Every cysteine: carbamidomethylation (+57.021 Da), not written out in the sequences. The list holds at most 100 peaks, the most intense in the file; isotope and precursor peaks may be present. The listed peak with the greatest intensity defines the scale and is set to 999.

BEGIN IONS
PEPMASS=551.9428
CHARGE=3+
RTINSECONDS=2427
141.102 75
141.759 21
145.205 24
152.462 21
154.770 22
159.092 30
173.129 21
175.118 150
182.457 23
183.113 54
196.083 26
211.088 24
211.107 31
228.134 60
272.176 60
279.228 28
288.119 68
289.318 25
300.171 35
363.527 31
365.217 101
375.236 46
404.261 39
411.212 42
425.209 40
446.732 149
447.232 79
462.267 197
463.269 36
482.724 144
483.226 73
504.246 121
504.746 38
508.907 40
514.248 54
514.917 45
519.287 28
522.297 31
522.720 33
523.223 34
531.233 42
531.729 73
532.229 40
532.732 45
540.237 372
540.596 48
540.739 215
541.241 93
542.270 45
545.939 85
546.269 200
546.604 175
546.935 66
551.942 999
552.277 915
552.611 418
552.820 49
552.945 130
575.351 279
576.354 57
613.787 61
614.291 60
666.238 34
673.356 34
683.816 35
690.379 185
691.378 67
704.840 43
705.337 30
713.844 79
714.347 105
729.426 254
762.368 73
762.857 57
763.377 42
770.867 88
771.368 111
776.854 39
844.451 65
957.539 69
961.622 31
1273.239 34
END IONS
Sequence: LNSLGVLNDDISSLR + a calcium ion in place of two protons (+37.947 Da) (site open), 0.90
From protein: Predicted carbohydrate binding protein (Fjoh_4174, A5FC88); Location: 528-542; Protein's organism: Flavobacterium johnsoniae
Peak labels: 175.118 = y1, 375.236 = y3, 462.267 = y4, 575.351 = y5, 690.379 = y6, 613.787 = y11++, 713.844 = y13++, 770.867 = y14++, 514.248 = y14+++, 228.134 = b2, 673.356 = y6-NH3, 704.840 = y13-H2O++, 211.107 = b2-NH3, 545.939 = prec-H2O+++, 546.269 = prec-NH3+++, 551.942 = prec+++, 463.269 = y4 isotope, 546.604 = prec-NH3+++ isotope, 546.935 = prec-NH3+++ 2nd isotope, 552.277 = prec+++ isotope, 552.611 = prec+++ 2nd isotope, 552.945 = prec+++ 3rd isotope, 576.354 = y5 isotope, 614.291 = y11++ isotope, 691.378 = y6 isotope, 705.337 = y13-H2O++ isotope, 714.347 = y13++ isotope, 771.368 = y14++ isotope

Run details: The sample comes from Flavobacterium johnsoniae UW101. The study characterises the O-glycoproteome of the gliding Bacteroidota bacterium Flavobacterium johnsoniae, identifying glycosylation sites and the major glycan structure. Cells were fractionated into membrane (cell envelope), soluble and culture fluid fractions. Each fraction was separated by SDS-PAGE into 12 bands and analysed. Sample details: strain: UW101; extract: SDS-PAGE gel bands, trypsin digest. Protein digestion was performed with trypsin. Analysis was carried out on Orbitrap Fusion Lumos.